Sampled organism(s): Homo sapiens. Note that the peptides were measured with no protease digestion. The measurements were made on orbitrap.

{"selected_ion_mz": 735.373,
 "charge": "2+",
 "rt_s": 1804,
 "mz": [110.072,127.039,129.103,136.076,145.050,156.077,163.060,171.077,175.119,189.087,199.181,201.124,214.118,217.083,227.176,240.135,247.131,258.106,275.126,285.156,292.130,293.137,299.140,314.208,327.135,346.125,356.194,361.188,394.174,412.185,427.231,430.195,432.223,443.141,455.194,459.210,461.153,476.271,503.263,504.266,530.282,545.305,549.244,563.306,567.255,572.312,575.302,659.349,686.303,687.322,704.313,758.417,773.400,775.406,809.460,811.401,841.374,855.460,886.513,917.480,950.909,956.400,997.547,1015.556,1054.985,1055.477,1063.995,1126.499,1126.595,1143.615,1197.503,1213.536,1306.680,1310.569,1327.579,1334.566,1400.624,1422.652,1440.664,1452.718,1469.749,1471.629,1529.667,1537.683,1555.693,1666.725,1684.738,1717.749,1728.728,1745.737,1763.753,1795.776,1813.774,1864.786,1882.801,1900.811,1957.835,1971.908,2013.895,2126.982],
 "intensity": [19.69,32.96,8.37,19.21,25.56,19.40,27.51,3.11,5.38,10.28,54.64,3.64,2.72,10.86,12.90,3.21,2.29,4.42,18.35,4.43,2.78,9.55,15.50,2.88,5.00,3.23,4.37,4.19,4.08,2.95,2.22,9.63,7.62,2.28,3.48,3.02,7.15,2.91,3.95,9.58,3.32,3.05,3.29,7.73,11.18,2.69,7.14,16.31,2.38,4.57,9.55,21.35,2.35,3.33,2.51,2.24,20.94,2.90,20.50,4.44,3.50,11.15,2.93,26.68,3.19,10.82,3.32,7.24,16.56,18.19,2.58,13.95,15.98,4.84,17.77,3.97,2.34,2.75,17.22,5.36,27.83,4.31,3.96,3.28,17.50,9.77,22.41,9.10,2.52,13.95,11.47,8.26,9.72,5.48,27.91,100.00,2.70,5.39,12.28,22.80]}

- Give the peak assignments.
  immonium Y: 136.076
y1: 175.119
a2: 299.140
b2: 327.135
y3: 432.223
b3: 455.194
y4: 545.305
y9-H2O(2+): 563.306
y9(2+): 572.312
y5: 659.349
y6: 758.417
b6: 811.401
y7: 886.513
y8-H2O: 997.547
y8: 1015.556
y9-NH3: 1126.595
y9: 1143.615
y10: 1306.680
parent: 1469.749

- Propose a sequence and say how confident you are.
  1. YYQEKVNLQER [high, 99%]